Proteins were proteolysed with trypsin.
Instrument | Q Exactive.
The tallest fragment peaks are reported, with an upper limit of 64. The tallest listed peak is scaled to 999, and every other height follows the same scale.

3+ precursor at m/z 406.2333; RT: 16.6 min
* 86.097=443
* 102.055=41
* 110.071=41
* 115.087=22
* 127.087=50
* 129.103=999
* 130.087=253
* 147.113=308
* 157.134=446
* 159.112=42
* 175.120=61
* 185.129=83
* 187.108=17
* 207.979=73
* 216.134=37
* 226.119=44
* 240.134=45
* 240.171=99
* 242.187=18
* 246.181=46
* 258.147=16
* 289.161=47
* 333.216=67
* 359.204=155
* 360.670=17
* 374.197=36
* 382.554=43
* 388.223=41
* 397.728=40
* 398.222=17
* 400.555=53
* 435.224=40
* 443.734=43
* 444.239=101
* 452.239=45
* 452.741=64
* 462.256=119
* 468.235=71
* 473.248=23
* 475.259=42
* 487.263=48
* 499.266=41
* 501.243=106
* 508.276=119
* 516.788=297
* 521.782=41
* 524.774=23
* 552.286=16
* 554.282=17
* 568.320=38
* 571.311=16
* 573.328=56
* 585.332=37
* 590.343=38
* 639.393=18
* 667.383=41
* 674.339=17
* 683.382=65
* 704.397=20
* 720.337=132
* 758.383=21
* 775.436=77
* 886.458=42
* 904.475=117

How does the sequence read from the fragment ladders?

The precursor sits at m/z 406.2333 with charge 3+, so the neutral mass is 1215.678 Da.

y series, C-terminal end first, starting from the mass of water plus a proton (19.018):
y1 147.113: +128.095 = K
y2 246.181: +99.068 = V
y3 333.216: +87.035 = S
y4 462.256: +129.040 = E
y5 590.343: +128.087 = K
y6 704.397: +114.054 = N
y7 775.436: +71.039 = A
y8 904.475: +129.039 = E
What is left from the last y ion to MH+: 312.21 = a gap consistent with R + R

These singly charged ions give only part of the sequence: {312.21}EANKESVK.

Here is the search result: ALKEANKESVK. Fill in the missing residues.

- ALK: calculated 312.216, observed 312.21
Whole peptide: calculated 1215.682 Da, measured 1215.678.

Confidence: 0.99
Peak labels:
imm L/I: 86.097
imm E: 102.055
y1-H2O: 129.103
y1-NH3: 130.087
y1: 147.113
a2: 157.134
int(SV-CO): 159.112
b2: 185.129
int(SV): 187.108
int(KE-H2O): 240.134
int(LK): 242.187
y2: 246.181
int(KE): 258.147
y3: 333.216
y10+++: 382.554
y7++: 388.223
precursor-NH3+++: 400.555
y8-H2O++: 443.734
y4-H2O: 444.239
y8++: 452.741
y4: 462.256
y9-NH3++: 508.276
y9++: 516.788
y10++: 573.328
y5: 590.343
y6: 704.397
y7: 775.436
y8-H2O: 886.458
y8: 904.475